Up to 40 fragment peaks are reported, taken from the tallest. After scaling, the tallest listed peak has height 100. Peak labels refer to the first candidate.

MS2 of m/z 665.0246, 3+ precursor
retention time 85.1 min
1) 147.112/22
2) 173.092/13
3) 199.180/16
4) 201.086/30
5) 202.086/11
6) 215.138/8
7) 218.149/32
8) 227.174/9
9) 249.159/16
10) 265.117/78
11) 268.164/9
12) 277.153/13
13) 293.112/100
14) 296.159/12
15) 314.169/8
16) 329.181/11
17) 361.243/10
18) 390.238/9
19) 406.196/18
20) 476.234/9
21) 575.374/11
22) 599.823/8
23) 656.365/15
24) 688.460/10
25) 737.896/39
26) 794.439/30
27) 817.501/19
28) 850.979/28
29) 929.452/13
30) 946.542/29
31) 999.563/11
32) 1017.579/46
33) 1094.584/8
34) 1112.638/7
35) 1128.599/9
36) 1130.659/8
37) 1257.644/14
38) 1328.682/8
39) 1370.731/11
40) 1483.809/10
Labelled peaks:
mz,ion
147.112,y1
218.149,y2
476.234,y4
929.452,y8
599.823,y10^2
656.365,y11^2
737.896,y12^2
794.439,y13^2
850.979,y14^2
293.112,b2
406.196,b3
329.181,y3-H2O
265.117,a2
199.180,int IL-CO
227.174,int IL
249.159,int LY-CO
277.153,int LY
390.238,int ILY
Leading candidate: YEILYIIRPNIEEEAK
Confidence: secure
Other possibilities: n/a
Molecular formula: C92H145N21O28 | Precursor mass error: -2.4 ppm | Backbone bonds with an ion: 9 of 15 | Source protein: Small ribosomal subunit protein bS6 (rpsF, Q8DSD7) | Residues: 4-19 | Protein's organism: Streptococcus mutans
Likely also present: EAIAEEITILTK/2 at m/z 665.88, with b2 201.086, b3 314.169, y3 361.243, y5 575.374, y6 688.460, y7 817.501, y8 946.542, y9 1017.579, y10 1130.659

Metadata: Sample: Streptococcus mutans serotype C. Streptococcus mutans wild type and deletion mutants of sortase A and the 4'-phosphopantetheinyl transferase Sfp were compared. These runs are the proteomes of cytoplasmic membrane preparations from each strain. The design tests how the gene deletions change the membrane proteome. Digestion was done with trypsin. Analysis was carried out on Q Exactive HF.